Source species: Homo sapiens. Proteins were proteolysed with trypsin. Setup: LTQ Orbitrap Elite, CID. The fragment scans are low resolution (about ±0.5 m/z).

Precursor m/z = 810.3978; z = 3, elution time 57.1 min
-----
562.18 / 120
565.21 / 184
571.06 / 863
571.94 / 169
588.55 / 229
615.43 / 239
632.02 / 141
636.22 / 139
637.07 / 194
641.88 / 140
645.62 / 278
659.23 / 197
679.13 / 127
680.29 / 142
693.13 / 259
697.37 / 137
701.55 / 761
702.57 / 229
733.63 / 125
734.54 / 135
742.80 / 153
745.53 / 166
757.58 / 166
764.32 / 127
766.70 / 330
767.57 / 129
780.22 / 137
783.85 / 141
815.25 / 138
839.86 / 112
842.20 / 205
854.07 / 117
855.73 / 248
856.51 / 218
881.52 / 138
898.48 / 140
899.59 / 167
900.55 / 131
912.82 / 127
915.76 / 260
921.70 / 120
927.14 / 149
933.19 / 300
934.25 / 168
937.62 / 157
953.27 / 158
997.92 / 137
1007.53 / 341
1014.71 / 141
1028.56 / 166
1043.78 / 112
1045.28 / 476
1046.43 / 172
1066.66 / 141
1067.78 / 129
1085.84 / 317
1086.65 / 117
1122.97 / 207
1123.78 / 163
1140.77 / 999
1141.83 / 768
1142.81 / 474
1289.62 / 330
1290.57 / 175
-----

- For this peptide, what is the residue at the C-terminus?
  K (lysine).

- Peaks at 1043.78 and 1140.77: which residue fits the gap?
  For a gap of 96.99, the match is proline (P), with residue mass 97.05.

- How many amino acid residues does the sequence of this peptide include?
  22 residues in total.

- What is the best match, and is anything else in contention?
  ANSYEDAM[Oxidation]M[Oxidation]PFPGATIISQLLK, 99%

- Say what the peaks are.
  588.55 y5, 701.55 y6 +I, 915.76 y8 +TI, 1043.78 y10 +GA, 1140.77 y11 +P, 571.06 y11^2, 693.13 y13^2 +PF, 766.70 y14^2 +M[Oxidation], 933.19 y17^2 +DAM[Oxidation], 997.92 y18^2 +E, 1122.97 y20^2 +SY, 565.21 b5, 680.29 b6 +D, 898.48 b8 +AM[Oxidation], 1045.28 b9 +M[Oxidation], 1289.62 b11 +PF, 645.62 b11^2, 921.70 b17^2, 1085.84 b20^2 +SQL, 702.57 y6 isotope, 1046.43 b9 isotope, 1141.83 y11 isotope, 1290.57 b11 isotope

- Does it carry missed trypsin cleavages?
  No.

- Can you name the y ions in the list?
  y5, y6, y8, y10, y11, y13, y14, y17, y18 and y20.